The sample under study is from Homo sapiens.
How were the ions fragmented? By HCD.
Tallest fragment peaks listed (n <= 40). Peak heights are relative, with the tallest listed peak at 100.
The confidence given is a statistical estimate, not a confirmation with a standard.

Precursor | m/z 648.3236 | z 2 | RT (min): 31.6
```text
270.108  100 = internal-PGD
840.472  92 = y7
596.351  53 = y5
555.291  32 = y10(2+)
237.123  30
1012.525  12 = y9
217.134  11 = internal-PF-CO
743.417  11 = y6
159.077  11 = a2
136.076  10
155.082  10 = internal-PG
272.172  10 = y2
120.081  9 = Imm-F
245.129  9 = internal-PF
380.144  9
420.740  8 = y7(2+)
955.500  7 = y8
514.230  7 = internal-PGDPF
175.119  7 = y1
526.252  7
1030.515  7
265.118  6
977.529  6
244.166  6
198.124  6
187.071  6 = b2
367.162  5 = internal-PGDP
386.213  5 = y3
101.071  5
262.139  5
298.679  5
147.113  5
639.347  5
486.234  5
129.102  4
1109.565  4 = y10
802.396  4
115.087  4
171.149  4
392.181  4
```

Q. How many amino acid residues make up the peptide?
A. 12 residues in total.

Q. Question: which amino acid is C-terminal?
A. Arginine, i.e. R.

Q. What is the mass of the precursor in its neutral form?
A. In daltons, 1294.633, from (m/z − 1.00728) × 2.

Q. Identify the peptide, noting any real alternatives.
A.
#1 DAPGDPFPLNPR (99%)

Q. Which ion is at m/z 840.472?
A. m/z 840.472 is assigned as y7, that is, the last 7 residues (PFPLNPR), charge 1+.

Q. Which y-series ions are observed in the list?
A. y1, y2, y3, y5, y6, y7, y8, y9 and y10.

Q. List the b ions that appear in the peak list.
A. b2.